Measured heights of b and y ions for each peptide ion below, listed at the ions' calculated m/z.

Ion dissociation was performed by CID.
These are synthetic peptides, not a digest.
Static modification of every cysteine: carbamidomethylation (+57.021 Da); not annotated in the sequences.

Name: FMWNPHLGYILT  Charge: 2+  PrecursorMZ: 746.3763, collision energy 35
233.150 : 30 y2+
279.116 : 60 b2+
346.234 : 20 y3+
465.195 : 90 b3+
514.282 : 20 y9++
566.318 : 20 y5+
573.763 : 20 b9++
579.238 : 160 b4+
607.322 : 360 y10++
630.305 : 230 b10++
672.842 : 320 y11++
676.291 : 10 b5+
679.403 : 20 y6+
686.847 : 999 b11++
813.350 : 20 b6+
816.461 : 60 y7+
913.514 : 300 y8+
926.434 : 40 b7+
983.456 : 20 b8+
1027.557 : 210 y9+
1146.519 : 80 b9+
1213.636 : 210 y10+
1259.603 : 250 b10+
1344.677 : 10 y11+
1372.687 : 20 b11+

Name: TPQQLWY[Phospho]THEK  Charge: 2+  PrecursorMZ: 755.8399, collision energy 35
276.155 : 30 y2+
327.166 : 40 b3+
413.214 : 90 y3+
455.225 : 180 b4+
472.189 : 50 y6++
514.262 : 170 y4+
528.731 : 90 y7++
568.309 : 240 b5+
592.760 : 30 y8++
618.266 : 60 b9++
656.790 : 180 y9++
682.787 : 240 b10++
705.316 : 430 y10++
943.371 : 999 y6+
997.418 : 90 b7+
1056.455 : 529 y7+
1098.466 : 20 b8+
1184.514 : 70 y8+
1235.525 : 80 b9+
1364.567 : 40 b10+

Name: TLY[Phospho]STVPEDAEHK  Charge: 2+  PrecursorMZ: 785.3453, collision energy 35
458.169 : 50 b3+
484.251 : 30 y4+
513.249 : 20 y9++
545.201 : 20 b4+
599.278 : 20 y5+
646.248 : 20 b5+
678.279 : 80 y11++
728.321 : 50 y6+
745.317 : 140 b6+
825.374 : 999 y7+
924.442 : 50 y8+
1025.490 : 30 y9+
1086.439 : 10 b9+
1112.522 : 50 y10+
1355.552 : 20 y11+

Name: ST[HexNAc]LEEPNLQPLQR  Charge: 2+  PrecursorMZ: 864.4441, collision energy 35
513.314 : 250 y4+
612.323 : 10 y10++
641.373 : 60 y5+
668.865 : 20 y11++
754.457 : 40 y6+
763.336 : 999 b5+
965.553 : 170 y8+
1094.595 : 60 y9+
1215.574 : 10 b9+
1223.638 : 20 y10+